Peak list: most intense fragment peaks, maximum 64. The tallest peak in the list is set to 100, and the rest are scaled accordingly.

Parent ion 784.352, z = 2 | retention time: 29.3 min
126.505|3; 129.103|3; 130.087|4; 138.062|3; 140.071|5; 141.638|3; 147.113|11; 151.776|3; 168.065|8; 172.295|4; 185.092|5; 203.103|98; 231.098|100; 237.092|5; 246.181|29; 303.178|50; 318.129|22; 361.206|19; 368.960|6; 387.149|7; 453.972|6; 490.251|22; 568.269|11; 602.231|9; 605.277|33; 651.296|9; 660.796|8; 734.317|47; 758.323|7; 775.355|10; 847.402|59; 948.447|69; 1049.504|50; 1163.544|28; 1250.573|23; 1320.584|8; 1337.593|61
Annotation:
y1 +K: 147.113
y2 +V: 246.181
y3 +D: 361.206
y4 +E: 490.251
y5 +D: 605.277
y6 +E: 734.317
y7 +I: 847.402
y8 +T: 948.447
y9 +T: 1049.504
y10 +N: 1163.544
y11 +S: 1250.573
y12 +S: 1337.593
b2 +TE: 231.098
b3 +S: 318.129
y1-18: 129.103
y1-17: 130.087
y12-17: 1320.584
y12-17^2: 660.796
b4-18: 387.149
b6-18: 602.231
a2: 203.103
p-18^2: 775.355
Interpretation: TESSNTTIEDEDVK [0.99]
Theoretical neutral mass: 1566.6897 Da
Bond coverage: 12 of 13
Organism: Homo sapiens
Order not shown by the fragments: T1-E2

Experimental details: Taxonomy: Homo sapiens. Spectra were acquired by HCD fragmentation.